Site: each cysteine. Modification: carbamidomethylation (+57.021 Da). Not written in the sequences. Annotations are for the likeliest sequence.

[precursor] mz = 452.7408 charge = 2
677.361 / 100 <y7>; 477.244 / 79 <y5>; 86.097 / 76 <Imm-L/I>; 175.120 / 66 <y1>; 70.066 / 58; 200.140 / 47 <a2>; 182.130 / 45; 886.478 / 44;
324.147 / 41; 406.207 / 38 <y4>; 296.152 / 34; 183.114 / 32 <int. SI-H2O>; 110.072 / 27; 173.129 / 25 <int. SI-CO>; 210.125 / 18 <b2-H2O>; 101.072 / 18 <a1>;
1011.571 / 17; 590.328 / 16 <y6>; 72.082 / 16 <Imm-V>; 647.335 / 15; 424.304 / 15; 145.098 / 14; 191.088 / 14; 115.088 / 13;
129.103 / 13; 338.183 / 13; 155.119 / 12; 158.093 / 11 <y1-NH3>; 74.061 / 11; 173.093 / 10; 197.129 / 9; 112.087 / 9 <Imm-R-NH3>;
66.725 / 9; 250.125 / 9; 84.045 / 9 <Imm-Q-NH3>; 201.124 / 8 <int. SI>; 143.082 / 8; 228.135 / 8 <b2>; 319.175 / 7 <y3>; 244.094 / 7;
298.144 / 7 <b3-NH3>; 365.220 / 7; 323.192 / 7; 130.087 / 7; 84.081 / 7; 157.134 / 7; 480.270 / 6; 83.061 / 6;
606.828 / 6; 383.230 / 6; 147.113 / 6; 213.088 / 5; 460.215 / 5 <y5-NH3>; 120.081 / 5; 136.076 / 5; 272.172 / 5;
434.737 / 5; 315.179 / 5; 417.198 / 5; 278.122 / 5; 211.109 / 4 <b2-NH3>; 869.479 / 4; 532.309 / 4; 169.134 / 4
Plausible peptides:
* QVSIASGSR (probable, 90%)
Modified residues: none
Molecular formula: C36H65N13O14
Calculated monoisotopic mass: 903.4774 Da
Precursor error: -11.4 ppm
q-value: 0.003
Neutral mass: 903.467 Da
Residues whose order the peaks leave open: Q1-V2, G7-S8

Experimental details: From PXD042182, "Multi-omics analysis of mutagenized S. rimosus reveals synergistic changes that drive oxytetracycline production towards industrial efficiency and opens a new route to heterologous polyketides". The sample was taken from Streptomyces rimosus subsp. rimosus. The sample: material: cells. Protease: trypsin. The spectra were recorded on Q Exactive HF. Note that fragments of known charge are reported as if singly charged.